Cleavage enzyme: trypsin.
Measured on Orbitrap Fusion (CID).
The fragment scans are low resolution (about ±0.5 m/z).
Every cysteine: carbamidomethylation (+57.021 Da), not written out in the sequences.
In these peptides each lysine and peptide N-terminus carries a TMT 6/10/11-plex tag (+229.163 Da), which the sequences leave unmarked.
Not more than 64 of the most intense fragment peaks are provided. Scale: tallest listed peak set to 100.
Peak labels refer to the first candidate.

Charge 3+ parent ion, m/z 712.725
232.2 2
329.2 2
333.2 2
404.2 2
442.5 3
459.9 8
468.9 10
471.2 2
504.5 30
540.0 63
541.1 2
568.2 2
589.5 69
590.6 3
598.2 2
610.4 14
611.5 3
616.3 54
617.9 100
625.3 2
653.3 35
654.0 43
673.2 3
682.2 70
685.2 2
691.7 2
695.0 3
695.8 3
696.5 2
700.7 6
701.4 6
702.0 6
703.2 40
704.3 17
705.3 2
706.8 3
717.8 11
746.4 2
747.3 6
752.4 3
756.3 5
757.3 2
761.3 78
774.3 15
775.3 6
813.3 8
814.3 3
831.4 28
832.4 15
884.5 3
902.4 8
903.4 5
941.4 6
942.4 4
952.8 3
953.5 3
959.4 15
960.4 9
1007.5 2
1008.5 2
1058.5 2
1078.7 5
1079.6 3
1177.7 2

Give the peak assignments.
* 333.2 = y3
* 404.2 = y4
* 616.3 = y6
* 703.2 = y7
* 774.3 = y8
* 831.4 = y9
* 902.4 = y10
* 959.4 = y11
* 1058.5 = y12
* 329.2 = b1
* 610.4 = b4
* 468.9 = b8++
* 1007.5 = b9
* 504.5 = b9++
* 1078.7 = b10
* 540.0 = b10++
* 1177.7 = b11
* 589.5 = b11++
* 617.9 = b12++
* 653.3 = b13++
* 682.2 = b14++
* 717.8 = b15++
* 761.3 = b16++
* 756.3 = y8-H2O
* 813.3 = y9-H2O
* 941.4 = y11-H2O
* 471.2 = y11-H2O++
* 746.4 = b6-H2O
* 611.5 = b4 M+1
* 704.3 = y7 M+1
* 757.3 = y8-H2O M+1
* 775.3 = y8 M+1
* 832.4 = y9 M+1
* 903.4 = y10 M+1
* 960.4 = y11 M+1
* 1079.6 = b10 M+1

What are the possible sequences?
  VLPAPGTAAAVGAGASPDATGR - 0.99

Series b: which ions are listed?
b1, b4, b8, b9, b10, b11, b12, b13, b14, b15 and b16.

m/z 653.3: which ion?
For m/z 653.3, the assignment is b13++: the first 13 residues (VLPAPGTAAAVGA), charge 2+.